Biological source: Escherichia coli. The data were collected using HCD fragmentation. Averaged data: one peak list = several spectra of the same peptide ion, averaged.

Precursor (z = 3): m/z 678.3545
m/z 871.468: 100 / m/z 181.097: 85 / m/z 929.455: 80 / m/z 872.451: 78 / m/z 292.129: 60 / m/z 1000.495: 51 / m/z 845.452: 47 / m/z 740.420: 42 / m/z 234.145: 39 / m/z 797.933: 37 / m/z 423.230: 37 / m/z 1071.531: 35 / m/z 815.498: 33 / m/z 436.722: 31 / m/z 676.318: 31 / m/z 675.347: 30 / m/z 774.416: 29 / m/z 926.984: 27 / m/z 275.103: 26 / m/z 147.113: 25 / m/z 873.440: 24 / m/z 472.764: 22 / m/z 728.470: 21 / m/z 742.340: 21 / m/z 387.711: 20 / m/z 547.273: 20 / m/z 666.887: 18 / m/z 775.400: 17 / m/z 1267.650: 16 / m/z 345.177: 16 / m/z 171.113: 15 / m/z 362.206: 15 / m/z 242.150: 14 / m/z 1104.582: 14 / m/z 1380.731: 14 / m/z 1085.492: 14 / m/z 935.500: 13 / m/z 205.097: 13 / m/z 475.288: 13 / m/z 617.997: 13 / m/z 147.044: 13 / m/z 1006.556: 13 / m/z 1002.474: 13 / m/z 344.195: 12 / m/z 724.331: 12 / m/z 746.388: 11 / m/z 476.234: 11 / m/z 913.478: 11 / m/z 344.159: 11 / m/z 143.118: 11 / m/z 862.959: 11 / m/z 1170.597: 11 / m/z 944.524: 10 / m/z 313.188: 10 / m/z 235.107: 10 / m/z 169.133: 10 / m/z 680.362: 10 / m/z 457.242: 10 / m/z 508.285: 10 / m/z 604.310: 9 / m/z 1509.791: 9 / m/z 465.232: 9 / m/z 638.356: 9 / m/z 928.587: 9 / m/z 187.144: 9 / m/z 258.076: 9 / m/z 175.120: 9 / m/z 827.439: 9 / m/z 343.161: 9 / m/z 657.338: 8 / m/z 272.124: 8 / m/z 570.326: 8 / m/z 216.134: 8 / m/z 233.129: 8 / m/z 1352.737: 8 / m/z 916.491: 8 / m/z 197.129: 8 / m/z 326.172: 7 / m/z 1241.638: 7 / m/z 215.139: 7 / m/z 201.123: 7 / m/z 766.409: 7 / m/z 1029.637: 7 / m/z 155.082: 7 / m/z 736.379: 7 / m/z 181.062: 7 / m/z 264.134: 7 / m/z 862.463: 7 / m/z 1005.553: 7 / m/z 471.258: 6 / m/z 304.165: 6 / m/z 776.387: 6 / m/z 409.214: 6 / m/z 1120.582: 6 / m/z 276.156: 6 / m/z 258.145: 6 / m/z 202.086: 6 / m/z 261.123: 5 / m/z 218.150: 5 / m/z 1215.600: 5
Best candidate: YQFDFGLRPSLAYLQSK [very high]
Modifications: none
Chemical formula: C96H141N23O26
Share of listed intensity explained: 28%
Bond coverage: 11 of 16
Order taken from the database: G6-R8, P9-A12
Peaks accounted for: y1 = 147.113; y2-H2O = 216.134; y2 = 234.145; a2 = 264.134; b2-NH3 = 275.103; b2 = 292.129; y3-H2O = 344.195; y3-NH3 = 345.177; y3 = 362.206; y4 = 475.288; y5 = 638.356; y12(2+) = 666.887; y13(2+) = 740.420; y14(2+) = 797.933; y15-H2O(2+) = 862.463; y15-NH3(2+) = 862.959; y15(2+) = 871.468; y16-NH3(2+) = 926.984; y16(2+) = 935.500; y9 = 1006.556